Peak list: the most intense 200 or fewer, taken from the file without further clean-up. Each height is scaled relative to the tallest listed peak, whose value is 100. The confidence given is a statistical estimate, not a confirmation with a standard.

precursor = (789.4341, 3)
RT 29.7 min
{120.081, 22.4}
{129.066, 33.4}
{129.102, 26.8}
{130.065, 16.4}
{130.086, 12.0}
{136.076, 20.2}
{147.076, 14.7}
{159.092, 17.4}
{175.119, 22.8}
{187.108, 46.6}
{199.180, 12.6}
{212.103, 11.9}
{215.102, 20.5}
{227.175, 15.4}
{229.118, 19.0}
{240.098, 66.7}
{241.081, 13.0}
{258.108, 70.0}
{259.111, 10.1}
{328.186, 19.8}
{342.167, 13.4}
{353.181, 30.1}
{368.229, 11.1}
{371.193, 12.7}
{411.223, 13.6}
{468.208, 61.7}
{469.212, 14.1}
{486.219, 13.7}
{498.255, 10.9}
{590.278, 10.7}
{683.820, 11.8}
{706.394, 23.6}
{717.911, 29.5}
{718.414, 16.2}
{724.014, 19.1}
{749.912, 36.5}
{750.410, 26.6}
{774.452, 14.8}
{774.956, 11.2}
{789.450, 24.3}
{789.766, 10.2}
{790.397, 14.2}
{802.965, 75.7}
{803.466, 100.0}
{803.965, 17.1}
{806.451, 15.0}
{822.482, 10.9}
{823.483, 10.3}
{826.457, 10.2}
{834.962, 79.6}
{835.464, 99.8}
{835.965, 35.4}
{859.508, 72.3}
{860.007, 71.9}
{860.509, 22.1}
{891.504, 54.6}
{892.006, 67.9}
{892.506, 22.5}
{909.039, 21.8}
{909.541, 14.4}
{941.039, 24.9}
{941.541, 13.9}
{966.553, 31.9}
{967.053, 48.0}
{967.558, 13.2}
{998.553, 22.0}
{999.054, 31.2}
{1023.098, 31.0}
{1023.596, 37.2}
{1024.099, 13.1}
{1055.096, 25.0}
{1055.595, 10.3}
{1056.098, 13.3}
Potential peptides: {"EQIDVLGLSGAQIRPGM[Oxidation]SLPLR": "90%"}
Modifications: oxidation on M17
Explained intensity: 80%
Bond coverage: 9 of 21
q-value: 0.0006
Stretches of unproven order: E1-Q2, G10-L21
Interpreted peaks:
  175.119 y1
  240.098 b2-H2O
  241.081 b2-NH3
  258.108 b2
  259.111 b2 M+1
  328.186 IDV internal
  353.181 b3-H2O
  368.229 y3-NH3
  371.193 b3
  468.208 b4-H2O
  469.212 b4-H2O M+1
  486.219 b4
  706.394 y13 2+
  717.911 y14-CH4SO 2+
  718.414 y14-CH4SO 2+ M+1
  749.912 y14 2+
  750.410 y14 2+ M+1
  774.452 y15-CH4SO 2+
  774.956 y15-CH4SO 2+ M+1
  802.965 y16-CH4SO 2+
  803.466 y16-CH4SO 2+ M+1
  803.965 y16-CH4SO 2+ M+2
  806.451 y15 2+
  822.482 y8-CH4SO
  823.483 y8-CH4SO M+1
  826.457 y16-NH3 2+
  834.962 y16 2+
  835.464 y16 2+ M+1
  835.965 y16 2+ M+2
  859.508 y17-CH4SO 2+
  860.007 y17-CH4SO 2+ M+1
  860.509 y17-CH4SO 2+ M+2
  891.504 y17 2+
  892.006 y17 2+ M+1
  892.506 y17 2+ M+2
  909.039 y18-CH4SO 2+
  909.541 y18-CH4SO 2+ M+1
  941.039 y18 2+
  941.541 y18 2+ M+1
  966.553 y19-CH4SO 2+
  967.053 y19-CH4SO 2+ M+1
  967.558 y19-CH4SO 2+ M+2
  998.553 y19 2+
  999.054 y19 2+ M+1
  1023.098 y20-CH4SO 2+
  1023.596 y20-CH4SO 2+ M+1
  1024.099 y20-CH4SO 2+ M+2
  1055.096 y20 2+
  1055.595 y20 2+ M+1
  1056.098 y20 2+ M+2

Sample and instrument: Protease for the digest: trypsin. MS/MS acquired on Orbitrap Astral.